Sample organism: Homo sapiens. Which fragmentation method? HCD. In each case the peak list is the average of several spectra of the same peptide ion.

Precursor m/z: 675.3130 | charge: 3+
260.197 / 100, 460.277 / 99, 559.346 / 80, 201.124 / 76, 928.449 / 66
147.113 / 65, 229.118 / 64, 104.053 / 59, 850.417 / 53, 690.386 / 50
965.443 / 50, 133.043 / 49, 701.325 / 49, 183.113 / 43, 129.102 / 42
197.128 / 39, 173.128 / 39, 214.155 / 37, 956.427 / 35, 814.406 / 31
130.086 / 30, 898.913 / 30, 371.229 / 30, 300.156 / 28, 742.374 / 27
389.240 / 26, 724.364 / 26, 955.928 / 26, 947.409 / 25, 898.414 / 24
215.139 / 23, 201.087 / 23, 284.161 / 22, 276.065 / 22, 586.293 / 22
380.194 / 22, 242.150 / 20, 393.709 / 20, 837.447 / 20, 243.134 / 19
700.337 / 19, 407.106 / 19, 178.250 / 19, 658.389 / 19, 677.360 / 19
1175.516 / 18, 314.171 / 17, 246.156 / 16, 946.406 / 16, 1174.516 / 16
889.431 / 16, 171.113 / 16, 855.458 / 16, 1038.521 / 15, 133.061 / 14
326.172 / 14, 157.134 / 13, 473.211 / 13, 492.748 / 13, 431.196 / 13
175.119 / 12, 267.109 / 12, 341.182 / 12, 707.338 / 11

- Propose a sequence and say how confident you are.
  LDNSRDLNMDC(+57.02)MVAEIK, 99%

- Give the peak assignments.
  y1 = 147.113 | y2 = 260.197 | y3 = 389.240 | y4 = 460.277 | y5 = 559.346 | y6 = 690.386 | y7 = 850.417 | y8 = 965.443 | y15^2+ = 898.414 | y16^2+ = 955.928 | b2 = 229.118 | b5 = 586.293 | b6 = 701.325 | b7 = 814.406 | b8 = 928.449 | b10 = 1174.516 | y1-H2O = 129.102 | y1-NH3 = 130.086 | y3-H2O = 371.229 | a2 = 201.124 | internal VA = 171.113 | internal AE = 201.087 | internal EI-CO = 215.139 | internal EI = 243.134 | internal DC(+57.02) = 276.065 | internal VAE = 300.156 | internal AEI = 314.171 | internal MDC(+57.02) = 407.106 | internal MVAE = 431.196 | internal DNSR = 473.211 | immonium M = 104.053 | immonium C(cam) = 133.043 | y15^2+ isotope = 898.913 | y16^2+ isotope = 956.427 | b10 isotope = 1175.516

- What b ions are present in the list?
  b2, b5, b6, b7, b8 and b10.

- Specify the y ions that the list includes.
  y1, y2, y3, y4, y5, y6, y7, y8, y15 and y16.

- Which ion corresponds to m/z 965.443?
  The peak at m/z 965.443 is y8: the last 8 residues (DCMVAEIK), charge 1+.